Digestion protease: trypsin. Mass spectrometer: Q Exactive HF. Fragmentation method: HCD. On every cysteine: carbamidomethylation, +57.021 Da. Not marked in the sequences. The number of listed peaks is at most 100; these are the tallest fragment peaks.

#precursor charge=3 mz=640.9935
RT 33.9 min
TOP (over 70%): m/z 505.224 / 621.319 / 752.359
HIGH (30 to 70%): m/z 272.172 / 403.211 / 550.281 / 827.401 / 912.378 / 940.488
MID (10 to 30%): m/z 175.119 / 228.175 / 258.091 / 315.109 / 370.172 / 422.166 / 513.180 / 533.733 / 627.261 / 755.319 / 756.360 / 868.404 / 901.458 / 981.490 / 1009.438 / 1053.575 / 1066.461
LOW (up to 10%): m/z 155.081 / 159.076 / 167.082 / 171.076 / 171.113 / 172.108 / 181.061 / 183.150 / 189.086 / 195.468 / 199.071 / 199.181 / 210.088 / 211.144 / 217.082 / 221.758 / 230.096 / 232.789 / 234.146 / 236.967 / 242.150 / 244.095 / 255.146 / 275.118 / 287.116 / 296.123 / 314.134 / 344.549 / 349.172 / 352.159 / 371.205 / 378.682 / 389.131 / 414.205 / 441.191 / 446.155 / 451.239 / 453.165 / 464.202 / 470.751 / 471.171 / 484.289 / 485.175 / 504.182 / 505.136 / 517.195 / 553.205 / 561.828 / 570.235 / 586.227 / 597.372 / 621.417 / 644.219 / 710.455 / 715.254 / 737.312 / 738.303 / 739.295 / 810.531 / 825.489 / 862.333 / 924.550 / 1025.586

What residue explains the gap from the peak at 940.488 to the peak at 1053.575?
The residue matching the gap of 113.087 is leucine or isoleucine (L/I), residue mass 113.084.

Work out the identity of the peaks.
| m/z | ion |
|---|---|
| 234.146 | y(2) +SK |
| 349.172 | y(3) +D |
| 464.202 | y(4) +D |
| 627.261 | y(5) +Y |
| 314.134 | y(5)^2 |
| 755.319 | y(6) +Q |
| 868.404 | y(7) +I |
| 981.490 | y(8) +L |
| 414.205 | b(3) +RQE |
| 756.360 | b(7) |
| 378.682 | b(7)^2 |
| 827.401 | b(8) +A |
| 940.488 | b(9) +L |
| 470.751 | b(9)^2 |
| 1053.575 | b(10) +L |
| 737.312 | y(6)-18 |
| 738.303 | y(6)-17 |
| 370.172 | b(7)-17^2 |
| 244.095 | GAD internal |

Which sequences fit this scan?
RQEVGADALLIQYDDSK
Confidence: 99%
Likely co-fragmented peptide: ESGPCMAFMPR/2 at m/z 641.77, with y(1) 175.119, b(2) 217.082, y(2) 272.172, y(3) 403.211, y(4) 550.281, y(5) 621.319, y(6) 752.359, y(8) 1009.438, y(9) 1066.461